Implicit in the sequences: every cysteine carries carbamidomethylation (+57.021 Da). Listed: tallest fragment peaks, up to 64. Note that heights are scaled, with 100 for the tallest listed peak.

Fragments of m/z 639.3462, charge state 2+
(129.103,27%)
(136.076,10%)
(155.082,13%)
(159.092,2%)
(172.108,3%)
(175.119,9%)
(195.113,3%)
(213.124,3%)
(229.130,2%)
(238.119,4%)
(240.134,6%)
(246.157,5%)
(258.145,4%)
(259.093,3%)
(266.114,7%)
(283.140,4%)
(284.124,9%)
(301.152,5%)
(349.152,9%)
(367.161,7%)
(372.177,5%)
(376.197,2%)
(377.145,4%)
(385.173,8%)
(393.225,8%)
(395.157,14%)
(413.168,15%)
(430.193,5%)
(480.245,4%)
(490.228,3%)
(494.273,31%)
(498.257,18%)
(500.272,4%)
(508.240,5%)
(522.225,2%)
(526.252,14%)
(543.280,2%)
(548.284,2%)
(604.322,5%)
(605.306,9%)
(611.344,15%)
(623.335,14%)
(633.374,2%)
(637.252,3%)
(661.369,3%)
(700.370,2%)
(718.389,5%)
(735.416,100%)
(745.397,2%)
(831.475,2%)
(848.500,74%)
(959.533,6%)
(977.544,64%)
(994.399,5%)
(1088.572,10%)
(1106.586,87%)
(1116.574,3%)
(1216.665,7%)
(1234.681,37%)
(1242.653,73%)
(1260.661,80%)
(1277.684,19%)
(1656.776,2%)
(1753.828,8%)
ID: [Carbamyl]-KEELLQTFAR (fairly high, 90%)
Modified residues: carbamylation on the N-terminus; Theoretical neutral mass: 1276.6776 Da; Share of listed intensity explained: 55%; Observed mass: 1276.678 Da
Fragment ions:
735.416 y6+
1106.586 y9+
848.500 y7+
977.544 y8+
494.273 y4+
1277.684 precursor+
413.168 b3-NH3+
526.252 b4-NH3+
1088.572 y9-H2O+
175.119 y1+
605.306 y5-NH3+
284.124 b2-NH3+
393.225 y3+
959.533 y8-H2O+
372.177 internal EEL
301.152 b2+
246.157 y2+
430.193 b3+
604.322 y5-H2O+
718.389 y6-NH3+
283.140 b2-H2O+
259.093 internal EE
172.108 b1+
831.475 y7-NH3+
543.280 b4+
229.130 y2-NH3+
376.197 y3-NH3+

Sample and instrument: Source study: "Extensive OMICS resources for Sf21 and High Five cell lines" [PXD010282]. Species in the dataset: Spodoptera frugiperda and Trichoplusia ni. The sample: strain: High Five; material: cells; extract: tryptic peptides, high pH reversed-phase prefractionated; method: MaxQuant Andromeda peak list, HCD FTMS. Proteins were digested with trypsin. Charge deconvolution was applied to those fragments whose charge was readable.